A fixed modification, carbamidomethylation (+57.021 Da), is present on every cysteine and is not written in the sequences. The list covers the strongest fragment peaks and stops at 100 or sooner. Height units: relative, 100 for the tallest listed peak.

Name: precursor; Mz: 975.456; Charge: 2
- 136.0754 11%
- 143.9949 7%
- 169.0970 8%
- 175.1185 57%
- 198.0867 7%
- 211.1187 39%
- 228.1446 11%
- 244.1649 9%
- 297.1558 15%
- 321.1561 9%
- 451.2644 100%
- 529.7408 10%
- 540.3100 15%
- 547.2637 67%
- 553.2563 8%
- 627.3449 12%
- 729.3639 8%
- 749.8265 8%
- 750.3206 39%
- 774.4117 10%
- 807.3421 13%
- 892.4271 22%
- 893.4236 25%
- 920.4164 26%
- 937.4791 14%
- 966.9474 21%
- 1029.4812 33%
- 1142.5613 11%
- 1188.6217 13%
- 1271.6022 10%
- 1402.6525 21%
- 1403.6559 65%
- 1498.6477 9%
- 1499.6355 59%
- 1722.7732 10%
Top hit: ARGFDM[Oxidation]NIHYYDIYR
Reliability: confident, 99%
Modified residues: oxidation on M6; Cleavages seen: 8 of 14; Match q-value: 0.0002; From protein: Lactate dehydrogenase (SAMN04488557_2639, A0A1I7NLZ1); Measured neutral mass: 1948.897 Da
Peak assignments: 136.0754 Imm-Y | 175.1185 y1 | 211.1187 b2-NH3 | 228.1446 b2 | 321.1561 y2-NH3 | 451.2644 y3 | 529.7408 b9^2 | 547.2637 b5 | 729.3639 y5 | 750.3206 b12^2 | 892.4271 y6 | 893.4236 y6+i | 966.9474 precursor-NH3^2 | 1029.4812 y7 | 1142.5613 y8 | 1403.6559 y10 | 1499.6355 b12 | 1722.7732 y13

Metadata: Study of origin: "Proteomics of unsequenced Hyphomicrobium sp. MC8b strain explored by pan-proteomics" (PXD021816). This sample is of Hyphomicrobium sp. MC8b origin. The sample: strain: MC8b; material: cells; medium: mineral minimal medium; time: exponential phase; genome: PRJEB40967. The protease used was trypsin. The data come from Q Exactive HF.